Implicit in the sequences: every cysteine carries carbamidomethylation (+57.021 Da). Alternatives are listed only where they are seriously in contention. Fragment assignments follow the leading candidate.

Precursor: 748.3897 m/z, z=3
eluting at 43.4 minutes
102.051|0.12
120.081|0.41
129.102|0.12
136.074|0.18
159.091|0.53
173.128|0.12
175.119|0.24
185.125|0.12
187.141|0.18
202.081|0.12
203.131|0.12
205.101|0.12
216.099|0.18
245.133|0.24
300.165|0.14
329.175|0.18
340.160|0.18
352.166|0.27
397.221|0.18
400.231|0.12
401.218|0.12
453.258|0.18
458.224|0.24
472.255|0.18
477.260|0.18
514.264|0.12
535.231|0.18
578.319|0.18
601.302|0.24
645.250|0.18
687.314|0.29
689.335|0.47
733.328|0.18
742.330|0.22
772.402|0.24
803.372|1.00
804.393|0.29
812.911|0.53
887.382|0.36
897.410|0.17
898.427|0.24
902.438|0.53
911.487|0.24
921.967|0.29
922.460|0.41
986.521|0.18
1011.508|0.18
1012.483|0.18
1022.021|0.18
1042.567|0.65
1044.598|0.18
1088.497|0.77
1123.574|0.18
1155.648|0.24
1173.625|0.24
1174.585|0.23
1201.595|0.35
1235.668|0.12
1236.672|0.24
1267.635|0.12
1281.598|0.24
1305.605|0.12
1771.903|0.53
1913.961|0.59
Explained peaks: 129.102 = y1-H2O | 159.091 = imm(W) | 245.133 = b2 | 458.224 = internal-LETN | 472.255 = b4 | 601.302 = y10^2 | 689.335 = y6 | 803.372 = y7 | 902.438 = y8 | 1042.567 = b9 | 1155.648 = b10 | 1201.595 = y10 | 1771.903 = y15
What it could be:
- MLQVLETNILWVNPDCGLK, probability 0.90
Mass error: -0.8 ppm
Intensity explained: 32%
Backbone bonds with an ion: 7 of 18
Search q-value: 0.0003
Precursor neutral mass: 2242.147 Da
Order taken from the database: M1-L2, Q3-V4, L5-I9, P14-K19

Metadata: Derived from Actinidia chinensis. Extracellular vesicles (pollensomes) were isolated from the medium of kiwi pollen germinated in vitro and profiled by proteomics. The aim was to characterise the vesicle proteome and its markers such as ALIX homolog. Conditions of this sample: material: extracellular vesicles from pollen; treatment: germinated pollen; medium: germination medium (10% sucrose, boric acid, calcium nitrate). The digestion used trypsin. Spectra were acquired on TripleTOF 6600.